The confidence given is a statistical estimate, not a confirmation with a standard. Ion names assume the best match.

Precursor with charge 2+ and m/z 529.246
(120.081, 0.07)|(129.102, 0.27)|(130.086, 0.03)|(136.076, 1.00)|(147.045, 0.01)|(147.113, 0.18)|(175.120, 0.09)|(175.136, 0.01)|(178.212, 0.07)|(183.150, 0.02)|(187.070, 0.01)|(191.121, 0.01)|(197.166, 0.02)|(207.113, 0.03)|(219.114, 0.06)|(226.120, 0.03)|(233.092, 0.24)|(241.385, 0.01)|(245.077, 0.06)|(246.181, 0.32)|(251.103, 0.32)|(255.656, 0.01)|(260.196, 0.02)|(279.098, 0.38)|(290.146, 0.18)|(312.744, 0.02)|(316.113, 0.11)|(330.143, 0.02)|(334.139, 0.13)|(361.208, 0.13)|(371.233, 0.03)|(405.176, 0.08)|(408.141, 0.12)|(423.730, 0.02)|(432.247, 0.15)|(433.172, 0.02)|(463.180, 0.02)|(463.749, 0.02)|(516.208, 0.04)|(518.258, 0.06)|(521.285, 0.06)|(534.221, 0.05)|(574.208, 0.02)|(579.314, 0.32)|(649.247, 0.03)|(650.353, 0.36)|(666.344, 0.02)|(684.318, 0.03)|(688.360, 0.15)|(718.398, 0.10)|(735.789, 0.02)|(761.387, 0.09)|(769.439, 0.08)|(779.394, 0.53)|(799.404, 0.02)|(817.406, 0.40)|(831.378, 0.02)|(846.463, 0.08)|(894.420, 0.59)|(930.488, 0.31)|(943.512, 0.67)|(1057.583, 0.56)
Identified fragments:
y(1)	147.11
y(2)	246.18
y(3)	361.21
y(4)	432.25
y(5)	579.31
y(6)	650.35
y(7)	779.39
y(8)	894.42
b(2)	279.10
b(3)	408.14
y(1)-H2O	129.10
y(1)-NH3	130.09
y(7)-H2O	761.39
a(2)	251.10
int. AD	187.07
int. AF	219.11
int. DE	245.08
int. DEA	316.11
int. FAD	334.14
int. AFAD	405.18
int. DEAF	463.18
F immonium	120.08
Y immonium	136.08
Top hit: YDEAFADVK
ID confidence: 99%
Mods: none
Elemental formula: C48H68N10O17
Backbone bonds with an ion: 8 of 8
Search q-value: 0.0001
Measured neutral mass: 1056.477 Da

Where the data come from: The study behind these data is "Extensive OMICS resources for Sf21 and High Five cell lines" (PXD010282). Organisms in this study: Spodoptera frugiperda and Trichoplusia ni. The sample: strain: High Five; material: cells; extract: tryptic peptides, high pH reversed-phase prefractionated; method: MaxQuant Andromeda peak list, HCD FTMS. Cleaved with trypsin. Where isotope peaks gave a fragment's charge, it was converted to its singly charged m/z.